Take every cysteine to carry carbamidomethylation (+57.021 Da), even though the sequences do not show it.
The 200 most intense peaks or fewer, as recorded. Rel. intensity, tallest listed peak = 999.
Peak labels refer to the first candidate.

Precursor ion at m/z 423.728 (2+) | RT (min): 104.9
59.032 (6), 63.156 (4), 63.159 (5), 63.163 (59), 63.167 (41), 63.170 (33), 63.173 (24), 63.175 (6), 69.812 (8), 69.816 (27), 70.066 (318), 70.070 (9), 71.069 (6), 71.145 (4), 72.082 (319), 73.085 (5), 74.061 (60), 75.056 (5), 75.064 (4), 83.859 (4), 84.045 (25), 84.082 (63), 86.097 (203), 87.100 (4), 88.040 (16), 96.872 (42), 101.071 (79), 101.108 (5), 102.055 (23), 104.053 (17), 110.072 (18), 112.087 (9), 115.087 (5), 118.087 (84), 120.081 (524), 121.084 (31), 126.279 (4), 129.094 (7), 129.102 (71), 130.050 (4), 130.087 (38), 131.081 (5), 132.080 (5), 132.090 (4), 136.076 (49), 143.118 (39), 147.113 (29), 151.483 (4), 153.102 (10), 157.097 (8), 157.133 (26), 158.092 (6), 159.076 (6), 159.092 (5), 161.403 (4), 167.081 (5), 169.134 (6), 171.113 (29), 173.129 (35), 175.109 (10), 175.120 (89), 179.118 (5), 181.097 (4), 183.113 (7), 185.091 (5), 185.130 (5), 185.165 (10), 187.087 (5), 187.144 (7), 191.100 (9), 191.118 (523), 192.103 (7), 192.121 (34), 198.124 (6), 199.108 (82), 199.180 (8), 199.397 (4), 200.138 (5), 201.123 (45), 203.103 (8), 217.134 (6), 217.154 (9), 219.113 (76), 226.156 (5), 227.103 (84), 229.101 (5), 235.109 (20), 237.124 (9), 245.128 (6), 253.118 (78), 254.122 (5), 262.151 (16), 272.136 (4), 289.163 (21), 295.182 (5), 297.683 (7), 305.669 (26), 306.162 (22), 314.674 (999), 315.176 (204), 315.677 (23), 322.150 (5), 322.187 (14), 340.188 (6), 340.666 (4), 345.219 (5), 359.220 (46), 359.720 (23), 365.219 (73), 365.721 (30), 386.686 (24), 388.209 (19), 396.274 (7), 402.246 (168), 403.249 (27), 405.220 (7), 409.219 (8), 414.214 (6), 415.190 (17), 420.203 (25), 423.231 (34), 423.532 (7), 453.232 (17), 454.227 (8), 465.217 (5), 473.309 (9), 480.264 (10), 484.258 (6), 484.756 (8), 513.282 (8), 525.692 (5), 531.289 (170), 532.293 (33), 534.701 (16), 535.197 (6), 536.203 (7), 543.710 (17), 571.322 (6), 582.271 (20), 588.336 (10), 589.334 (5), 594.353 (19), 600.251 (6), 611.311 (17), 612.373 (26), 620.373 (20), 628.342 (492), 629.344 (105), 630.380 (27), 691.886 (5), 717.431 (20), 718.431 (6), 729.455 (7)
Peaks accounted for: 175.120 y1; 289.163 y2; 402.246 y3; 531.289 y4; 628.342 y5; 314.674 y5(2+); 388.209 y6(2+); 219.113 b2; 158.092 y1-17; 272.136 y2-17; 513.282 y4-18; 611.311 y5-17; 305.669 y5-18(2+); 306.162 y5-17(2+); 191.118 a2; 199.108 internal-PE-28; 217.134 internal-FP-28; 227.103 internal-PE; 245.128 internal-FP; 340.188 internal-PEL; 454.227 internal-PELN; 70.066 imm. P; 84.045 imm. E-18; 86.097 imm. L/I; 102.055 imm. E; 112.087 imm. R-17; 120.081 imm. F; 71.069 imm. P M+1; 87.100 imm. L/I M+1; 121.084 imm. F M+1; 192.121 a2 M+1; 315.176 y5(2+) M+1; 315.677 y5(2+) M+2; 403.249 y3 M+1; 532.293 y4 M+1; 629.344 y5 M+1
Sequence: AFPELNR (secure, 99%)
Mods: none | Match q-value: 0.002 | Order not shown by the fragments: none

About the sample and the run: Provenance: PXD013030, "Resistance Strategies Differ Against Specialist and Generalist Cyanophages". Sample details: organism: Synechococcus; treatment: cyanophage infection. The peptides result from digestion with trypsin. Tandem mass spectra were obtained on Q Exactive by means of HCD fragmentation.